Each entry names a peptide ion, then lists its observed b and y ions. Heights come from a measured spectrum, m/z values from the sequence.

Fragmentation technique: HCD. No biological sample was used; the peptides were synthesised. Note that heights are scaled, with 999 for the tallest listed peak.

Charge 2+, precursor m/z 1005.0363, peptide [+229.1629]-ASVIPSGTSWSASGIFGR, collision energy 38
175.119=70 y1
232.140=30 y2
301.207=220 b1
379.209=40 y3
388.239=559 b2
487.308=999 b3
492.293=10 y4
549.314=40 y5
600.392=629 b4
636.346=40 y6
705.344=10 y14²⁺
707.383=40 y7
784.477=20 b6
794.416=50 y8
841.498=10 b7
942.546=20 b8
980.495=30 y9
1029.578=20 b9
1067.527=40 y10
1168.575=10 y11
1225.596=30 y12
1312.628=30 y13
1409.681=410 y14
1522.765=50 y15
1708.865=20 y17

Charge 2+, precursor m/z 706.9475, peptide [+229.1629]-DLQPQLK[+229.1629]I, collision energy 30
345.197=370 b1
414.281=30 y5²⁺
458.281=300 b2
489.360=180 y2
586.340=999 b3
602.444=90 y3
641.400=649 b7²⁺
683.393=20 b4
811.451=50 b5
827.555=759 y5
924.535=60 b6
955.614=80 y6
1068.698=80 y7

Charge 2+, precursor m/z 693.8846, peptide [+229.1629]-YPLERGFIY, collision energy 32
182.081=80 y1
295.165=110 y2
393.234=999 b1
444.761=210 b5²⁺
473.271=70 b6²⁺
490.286=20 b2
497.771=20 y8²⁺
546.806=170 b7²⁺
603.348=430 b8²⁺
655.356=140 y5
732.413=150 b4
784.399=20 y6
897.483=20 y7
994.536=819 y8
1092.604=30 b7

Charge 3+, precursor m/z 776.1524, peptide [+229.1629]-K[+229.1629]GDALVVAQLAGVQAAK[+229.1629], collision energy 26
323.708=30 y4²⁺
373.242=20 y5²⁺
376.276=160 y1
380.242=100 b3²⁺
415.760=10 b4²⁺
437.271=30 y7²⁺
447.313=290 y2
472.302=80 b5²⁺
493.813=40 y8²⁺
518.350=330 y3
521.837=270 b6²⁺
557.843=20 y9²⁺
571.371=380 b7²⁺
593.361=10 y10²⁺
606.889=410 b8²⁺
646.409=509 y4
670.919=999 b9²⁺
727.461=819 b10²⁺
745.477=120 y5
748.972=10 y13²⁺
759.477=20 b3
762.979=699 b11²⁺
791.490=470 b12²⁺
802.498=480 y6
841.024=290 b13²⁺
873.536=320 y7
905.054=140 b14²⁺
940.572=100 b15²⁺
943.598=10 b5
976.091=40 b16²⁺
986.620=80 y8
1042.666=30 b6
1114.678=40 y9
1141.734=40 b7
1185.715=40 y10
1212.772=40 b8
1284.784=20 y11
1340.830=20 b9
1453.914=20 b10

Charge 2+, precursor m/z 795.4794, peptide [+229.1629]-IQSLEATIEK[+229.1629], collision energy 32
343.254=999 b1
376.276=819 y1
471.313=639 b2
505.318=579 y2
558.345=460 b3
618.402=360 y3
671.429=420 b4
719.450=480 y4
790.487=629 y5
800.472=729 b5
871.509=450 b6
919.530=519 y6
972.556=430 b7
1032.614=260 y7
1085.640=200 b8
1119.646=490 y8
1214.683=330 b9
1247.704=609 y9

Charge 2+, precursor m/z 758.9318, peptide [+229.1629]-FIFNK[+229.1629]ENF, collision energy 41
166.086=30 y1
377.239=999 b1
490.323=529 b2
554.850=80 b5²⁺
619.371=190 b6²⁺
637.391=350 b3
676.392=80 b7²⁺
751.434=280 b4
766.430=160 y4
880.473=270 y5
1027.541=280 y6
1140.625=190 y7

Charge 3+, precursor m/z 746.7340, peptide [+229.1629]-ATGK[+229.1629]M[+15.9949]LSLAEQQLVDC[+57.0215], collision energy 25
179.048=589 y1
294.075=979 y2
393.144=170 y3
506.228=50 y4
538.831=70 b6²⁺
582.347=70 b7²⁺
638.889=230 b8²⁺
674.407=420 b9²⁺
738.928=420 b10²⁺
802.958=340 b11²⁺
866.987=919 b12²⁺
923.529=999 b13²⁺
973.063=759 b14²⁺
1030.577=340 b15²⁺

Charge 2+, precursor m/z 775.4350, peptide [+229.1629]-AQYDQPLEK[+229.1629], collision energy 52
301.207=999 b1
376.276=270 y1
429.266=509 b2
505.318=100 y2
592.329=70 b3
618.402=30 y3
707.356=320 b4
715.455=60 y4
835.415=30 b5

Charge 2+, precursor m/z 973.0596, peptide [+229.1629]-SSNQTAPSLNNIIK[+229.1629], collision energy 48
317.202=739 b1
376.276=959 y1
404.234=509 b2
489.360=519 y2
518.277=939 b3
602.444=120 y3
646.336=999 b4
716.487=60 y4
747.383=699 b5
818.421=430 b6
830.530=40 y5
915.473=30 b7
1002.505=70 b8
1127.699=20 y8

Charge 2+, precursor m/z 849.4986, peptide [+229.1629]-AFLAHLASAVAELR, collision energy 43
175.119=599 y1
288.203=629 y2
301.207=879 b1
448.276=939 b2
477.292=260 b7²⁺
488.283=80 y4
520.808=240 b8²⁺
561.360=599 b3
632.397=999 b4
745.420=110 y7
769.456=360 b5
816.457=230 y8
882.540=100 b6
929.541=230 y9
953.577=100 b7
1066.600=220 y10
1111.646=80 b9
1137.637=160 y11
1250.722=120 y12

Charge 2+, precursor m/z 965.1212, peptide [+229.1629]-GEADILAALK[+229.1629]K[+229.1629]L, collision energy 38
287.192=80 b1
416.234=250 b2
487.271=110 b3
489.360=180 y2
551.392=60 y6²⁺
602.298=999 b4
607.934=60 y7²⁺
664.476=170 y8²⁺
715.382=310 b5
720.945=120 b10²⁺
721.989=20 y9²⁺
757.508=30 y10²⁺
822.029=20 y11²⁺
828.466=280 b6
846.618=210 y3
959.702=180 y4
970.541=210 b8
1030.739=210 y5
1083.625=90 b9
1101.776=230 y6
1214.860=190 y7
1327.944=200 y8
1440.883=60 b10
1442.971=40 y9
1514.008=50 y10
1643.051=20 y11

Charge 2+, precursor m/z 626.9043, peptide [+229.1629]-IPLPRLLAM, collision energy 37
150.058=10 y1
221.095=20 y2
343.254=340 b1
403.776=60 b5²⁺
447.264=20 y4
460.318=10 b6²⁺
516.860=20 b7²⁺
552.379=30 b8²⁺
553.391=120 b3
700.417=80 y6
813.502=10 y7
910.554=999 y8

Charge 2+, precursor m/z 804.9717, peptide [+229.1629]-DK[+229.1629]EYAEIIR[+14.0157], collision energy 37
189.135=959 y1
302.219=50 y2
345.197=170 b1
415.303=240 y3
497.784=70 b4²⁺
533.303=140 b5²⁺
544.345=30 y4
597.824=999 b6²⁺
615.382=60 y5
632.877=500 y8²⁺
654.366=380 b7²⁺
702.455=40 b2
710.908=120 b8²⁺
778.446=140 y6
831.498=110 b3
907.488=50 y7
994.561=50 b4
1065.598=70 b5
1194.641=290 b6
1264.746=90 y8
1307.725=110 b7
1420.809=80 b8